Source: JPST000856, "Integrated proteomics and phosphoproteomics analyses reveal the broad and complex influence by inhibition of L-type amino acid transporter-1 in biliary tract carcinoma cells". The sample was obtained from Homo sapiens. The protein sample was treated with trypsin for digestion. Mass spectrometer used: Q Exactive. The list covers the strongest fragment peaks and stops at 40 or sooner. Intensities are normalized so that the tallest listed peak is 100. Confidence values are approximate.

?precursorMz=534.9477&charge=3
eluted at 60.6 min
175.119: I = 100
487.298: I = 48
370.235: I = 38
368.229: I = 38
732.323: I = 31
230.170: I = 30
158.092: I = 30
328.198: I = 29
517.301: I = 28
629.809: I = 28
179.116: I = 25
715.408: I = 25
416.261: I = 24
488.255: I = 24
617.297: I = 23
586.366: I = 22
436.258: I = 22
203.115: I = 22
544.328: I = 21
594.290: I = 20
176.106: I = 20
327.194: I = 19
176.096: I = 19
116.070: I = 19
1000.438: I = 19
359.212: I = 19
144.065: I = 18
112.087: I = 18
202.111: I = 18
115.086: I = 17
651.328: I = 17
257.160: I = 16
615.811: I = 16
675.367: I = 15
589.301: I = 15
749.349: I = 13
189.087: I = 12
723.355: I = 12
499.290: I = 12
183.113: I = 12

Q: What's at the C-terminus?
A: Arginine, i.e. R.

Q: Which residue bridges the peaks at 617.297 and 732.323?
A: Peak-to-peak difference 115.026; matches aspartate (D), residue mass 115.027.

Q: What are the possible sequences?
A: (+229.16)-EEEDREVAAAVR
How sure: 99%

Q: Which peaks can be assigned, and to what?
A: immonium R-NH3 112.087, y1-NH3 158.092, y1 175.119, tag ion 230.170, y2-NH3 257.160, y3-NH3 328.198, b1 359.212, y4 416.261, y8²⁺ 436.258, y5 487.298, b2 488.255, y6 586.366, a3 589.301, b8²⁺ 594.290, b3 617.297, b9²⁺ 629.809, y7 715.408, b4 732.323, b6-NH3 1000.438

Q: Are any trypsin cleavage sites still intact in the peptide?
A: The count is 1, after R5.